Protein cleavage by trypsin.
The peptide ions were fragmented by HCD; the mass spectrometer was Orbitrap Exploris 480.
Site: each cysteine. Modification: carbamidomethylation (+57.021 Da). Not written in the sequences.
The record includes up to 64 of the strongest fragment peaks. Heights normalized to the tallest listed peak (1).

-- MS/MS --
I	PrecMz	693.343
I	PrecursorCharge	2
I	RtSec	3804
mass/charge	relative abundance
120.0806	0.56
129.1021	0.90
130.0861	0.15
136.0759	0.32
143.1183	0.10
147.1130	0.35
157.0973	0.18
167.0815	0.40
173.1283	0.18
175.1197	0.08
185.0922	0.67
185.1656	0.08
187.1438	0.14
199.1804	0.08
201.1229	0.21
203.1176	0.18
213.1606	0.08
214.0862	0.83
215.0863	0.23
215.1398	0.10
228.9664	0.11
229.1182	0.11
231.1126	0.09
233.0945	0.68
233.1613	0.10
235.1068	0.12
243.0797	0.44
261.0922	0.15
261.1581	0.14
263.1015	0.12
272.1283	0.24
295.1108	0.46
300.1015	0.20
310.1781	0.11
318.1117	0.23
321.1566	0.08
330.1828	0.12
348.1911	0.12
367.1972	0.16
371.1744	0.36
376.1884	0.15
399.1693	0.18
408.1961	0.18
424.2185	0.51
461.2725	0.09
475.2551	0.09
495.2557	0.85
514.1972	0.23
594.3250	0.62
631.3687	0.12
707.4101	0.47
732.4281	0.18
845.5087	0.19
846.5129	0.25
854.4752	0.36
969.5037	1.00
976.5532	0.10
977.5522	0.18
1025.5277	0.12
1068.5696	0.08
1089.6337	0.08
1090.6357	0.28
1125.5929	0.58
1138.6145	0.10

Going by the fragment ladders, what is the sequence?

The precursor m/z of 693.343 at charge 2+ translates to a neutral mass of 1384.671 Da.

y series read C-terminus first; origin at water plus a proton (19.018):
y1 147.1130: +128.0952 = K
y2 310.1781: +163.0651 = Y
y3 367.1972: +57.0191 = G
y4 424.2185: +57.0213 = G
y5 495.2557: +71.0372 = A
y6 594.3250: +99.0693 = V
y7 707.4101: +113.0851 = L/I
y8 854.4752: +147.0651 = F
y9 969.5037: +115.0285 = D
y10 1068.5696: +99.0659 = V
y11 1125.5929: +57.0233 = G
Gap from the last y ion to MH+: 260.09 = possibly E + M (order not shown)

b fragments, read from the N-terminus, starting with one proton (1.007):
b2 261.0922: +260.0849 = possibly E + M (order not shown)
b3 318.1117: +57.0195 = G

Putting the steps together: {260.0849}GVDFLVAGGYK. This is not a full sequence. Mass does not tell L from I, so L stands for either.

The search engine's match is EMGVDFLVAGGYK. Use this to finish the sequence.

The gap of 260.0849 is EM, calculated 260.083.
The whole peptide comes to 1384.670 Da, against 1384.671 measured.

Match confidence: 0.99
Identified fragments:
y(9): 969.50
y(1)-H2O: 129.10
y(5): 495.26
a(2): 233.09
y(6): 594.33
y(11): 1125.59
Imm-F: 120.08
y(4): 424.22
y(7): 707.41
b(2)-H2O: 243.08
y(8): 854.48
y(1): 147.11
Imm-Y: 136.08
b(3): 318.11
b(5)-H2O: 514.20
b(3)-H2O: 300.10
b(4)-H2O: 399.17
GV internal: 157.10
y(3): 367.20
DFL internal: 376.19
y(1)-NH3: 130.09
b(2): 261.09
FL internal: 261.16
DF-CO internal: 235.11
DF internal: 263.10
y(2): 310.18
VDFL internal: 475.26
LV internal: 213.16
LV-CO internal: 185.17
y(10): 1068.57